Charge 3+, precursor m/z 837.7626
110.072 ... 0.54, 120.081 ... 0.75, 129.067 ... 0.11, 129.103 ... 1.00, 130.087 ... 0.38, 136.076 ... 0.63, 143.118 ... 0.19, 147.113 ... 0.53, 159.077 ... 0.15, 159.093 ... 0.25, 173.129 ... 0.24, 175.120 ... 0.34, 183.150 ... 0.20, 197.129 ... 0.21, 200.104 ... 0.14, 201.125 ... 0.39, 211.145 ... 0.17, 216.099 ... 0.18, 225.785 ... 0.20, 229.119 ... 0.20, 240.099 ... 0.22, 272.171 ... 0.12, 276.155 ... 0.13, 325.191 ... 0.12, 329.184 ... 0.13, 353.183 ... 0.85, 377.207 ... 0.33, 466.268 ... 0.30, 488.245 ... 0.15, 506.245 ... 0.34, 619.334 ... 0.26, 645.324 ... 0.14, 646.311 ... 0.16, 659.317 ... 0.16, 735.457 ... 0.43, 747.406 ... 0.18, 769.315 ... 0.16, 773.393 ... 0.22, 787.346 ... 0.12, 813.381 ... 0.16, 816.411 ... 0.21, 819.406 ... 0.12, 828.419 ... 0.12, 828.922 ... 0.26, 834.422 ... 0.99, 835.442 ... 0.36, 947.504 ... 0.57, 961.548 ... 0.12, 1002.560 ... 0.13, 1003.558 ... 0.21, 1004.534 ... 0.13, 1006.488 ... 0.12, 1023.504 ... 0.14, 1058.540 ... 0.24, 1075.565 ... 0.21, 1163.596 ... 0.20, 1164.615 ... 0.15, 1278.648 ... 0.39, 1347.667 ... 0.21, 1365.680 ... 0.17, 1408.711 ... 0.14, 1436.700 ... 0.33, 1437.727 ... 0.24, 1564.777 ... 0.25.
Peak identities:
147.113 y1
276.155 y2
377.207 y3
506.245 y4
619.334 y5
834.422 y7
947.504 y8
1075.565 y9
1023.504 y18++
240.099 b2
353.183 b3
466.268 b4
735.457 b6
961.548 b8
1163.596 b10
1278.648 b11
1365.680 b12
1436.700 b13
1564.777 b14
129.103 y1-H2O
130.087 y1-NH3
816.411 y7-H2O
1058.540 y9-NH3
1347.667 b12-H2O
325.191 a3
1408.711 a13
159.077 internal SA
173.129 internal LS-CO
200.104 internal AQ
201.125 internal LS
216.099 internal SQ
329.184 internal QLS
Rank 1: [Gln->pyro-Glu]-QQLLLRPESDDSAQLSQIETEK
Certainty: 90%
PTMs: cyclisation to pyroglutamate on the N-terminus | Precursor mass error: +6.3 ppm | Matched intensity: 59% | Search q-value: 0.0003 | Stretches of unproven order: Q1-Q2, L5-R6, P7-E8, S9-D10, S16-Q17

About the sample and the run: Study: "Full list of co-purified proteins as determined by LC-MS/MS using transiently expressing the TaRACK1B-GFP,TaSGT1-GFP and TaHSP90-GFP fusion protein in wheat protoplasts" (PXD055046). The sample was prepared from Triticum aestivum. Sample details: material: protoplasts; genotype: transient expression of TaSGT1-GFP; treatment: bait TaSGT1-GFP; time: 16 h after transfection; extract: immunoprecipitation eluate. The protease used was trypsin. Fragmentation by HCD.